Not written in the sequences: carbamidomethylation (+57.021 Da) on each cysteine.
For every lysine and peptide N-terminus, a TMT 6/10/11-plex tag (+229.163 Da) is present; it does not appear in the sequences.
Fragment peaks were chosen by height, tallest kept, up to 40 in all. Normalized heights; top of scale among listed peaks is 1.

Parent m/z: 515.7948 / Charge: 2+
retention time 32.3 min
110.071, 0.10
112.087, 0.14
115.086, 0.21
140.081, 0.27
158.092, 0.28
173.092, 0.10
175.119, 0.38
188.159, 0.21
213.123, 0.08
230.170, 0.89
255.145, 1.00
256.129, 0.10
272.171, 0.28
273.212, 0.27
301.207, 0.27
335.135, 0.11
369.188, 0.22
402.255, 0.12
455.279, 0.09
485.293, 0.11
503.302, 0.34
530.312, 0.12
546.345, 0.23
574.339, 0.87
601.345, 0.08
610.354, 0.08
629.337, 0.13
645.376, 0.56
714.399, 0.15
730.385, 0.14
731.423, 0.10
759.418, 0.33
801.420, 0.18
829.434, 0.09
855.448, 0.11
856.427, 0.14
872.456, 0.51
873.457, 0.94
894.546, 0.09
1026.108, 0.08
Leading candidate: ATTAANPR (very strong)
Chemical formula: C40[13C]4H76N13[15N]O14
Calculated mass: 1029.5770 Da
Precursor error: -1.9 ppm
Intensity explained: 64%
Cleavages seen: 7 of 7
Protein: Legumain (LGMN, Q99538)
Protein positions: 206-213
Observed mass: 1029.575 Da
Cleavage: one end was not made by the enzyme
Order not fixed by the main ion series: none
Marked peaks: imm(R-NH3) (112.087) | y1-NH3 (158.092) | internal TA (173.092) | y1 (175.119) | cleaved tag (230.170) | y2-NH3 (255.145) | y2 (272.171) | a1 (273.212) | b1 (301.207) | y3-NH3 (369.188) | b2 (402.255) | b3-H2O (485.293) | b3 (503.302) | a4 (546.345) | b4 (574.339) | y6 (629.337) | b5 (645.376) | y7 (730.385) | a6 (731.423) | b6 (759.418)

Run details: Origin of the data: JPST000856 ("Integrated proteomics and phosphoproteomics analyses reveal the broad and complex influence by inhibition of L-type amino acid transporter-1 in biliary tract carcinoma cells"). Sample species: Homo sapiens. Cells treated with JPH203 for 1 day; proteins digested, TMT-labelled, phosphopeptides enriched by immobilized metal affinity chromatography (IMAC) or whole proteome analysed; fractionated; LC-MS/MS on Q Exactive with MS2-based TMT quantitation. Recorded for this sample: strain: KKU-213; material: biliary tract cancer cells; extract: whole proteome. Protease: trypsin. Which instrument? Q Exactive.